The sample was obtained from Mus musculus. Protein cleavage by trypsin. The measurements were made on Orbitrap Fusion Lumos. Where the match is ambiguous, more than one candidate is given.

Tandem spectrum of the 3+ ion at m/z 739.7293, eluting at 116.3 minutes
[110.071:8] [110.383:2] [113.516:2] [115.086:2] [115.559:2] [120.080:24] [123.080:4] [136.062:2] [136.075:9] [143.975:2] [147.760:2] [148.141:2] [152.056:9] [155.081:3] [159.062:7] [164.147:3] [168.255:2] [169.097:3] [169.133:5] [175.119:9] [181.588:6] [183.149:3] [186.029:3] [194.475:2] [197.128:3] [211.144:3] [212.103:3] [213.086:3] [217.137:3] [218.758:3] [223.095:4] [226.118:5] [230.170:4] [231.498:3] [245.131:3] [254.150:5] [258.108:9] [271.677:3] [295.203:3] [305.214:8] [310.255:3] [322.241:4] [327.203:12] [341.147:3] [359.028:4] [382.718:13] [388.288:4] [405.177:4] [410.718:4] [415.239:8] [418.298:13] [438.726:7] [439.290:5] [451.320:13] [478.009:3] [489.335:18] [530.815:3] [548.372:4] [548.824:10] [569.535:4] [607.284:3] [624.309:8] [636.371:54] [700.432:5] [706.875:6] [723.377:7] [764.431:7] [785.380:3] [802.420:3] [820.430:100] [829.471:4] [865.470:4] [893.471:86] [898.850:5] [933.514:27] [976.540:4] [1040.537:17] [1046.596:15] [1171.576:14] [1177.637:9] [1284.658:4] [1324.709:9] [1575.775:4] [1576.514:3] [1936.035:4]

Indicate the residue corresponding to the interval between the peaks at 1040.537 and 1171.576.
The step is 131.039; methionine (M) has residue mass 131.040 and matches it.

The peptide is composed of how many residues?
17 residues in total.

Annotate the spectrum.
175.119 [y1 +R]; 624.309 [y6]; 723.377 [y7 +V]; 820.430 [y8 +P]; 410.718 [y8++]; 933.514 [y9 +L]; 1046.596 [y10 +I]; 1177.637 [y11 +M]; 1324.709 [y12 +F]; 418.298 [b1 +[+304.2071]-L]; 489.335 [b2 +A]; 636.371 [b3 +M[+15.9949]]; 764.431 [b4 +Q]; 893.471 [b5 +E]; 1040.537 [b6 +F]; 1171.576 [b7 +M]; 1284.658 [b8 +I]; 607.284 [y6-NH3]; 802.420 [y8-H2O]; 700.432 [b4-CH4SO]; 829.471 [b5-CH4SO]; 976.540 [b6-CH4SO]; 865.470 [a5]; 169.133 [PV-CO internal]; 183.149 [LP-CO internal]; 197.128 [PV internal]; 211.144 [LP internal]; 217.137 [MI-CO internal]; 245.131 [MI internal]; 254.150 [PVG internal]; 258.108 [QE internal]; 405.177 [QEF internal]; 120.080 [imm. F]; 305.214 [cleaved tag]

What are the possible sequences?
[+304.2071]-LAM[+15.9949]QEFMILPVGASSFR (prob. 99%)

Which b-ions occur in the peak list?
b1, b2, b3, b4, b5, b6, b7 and b8.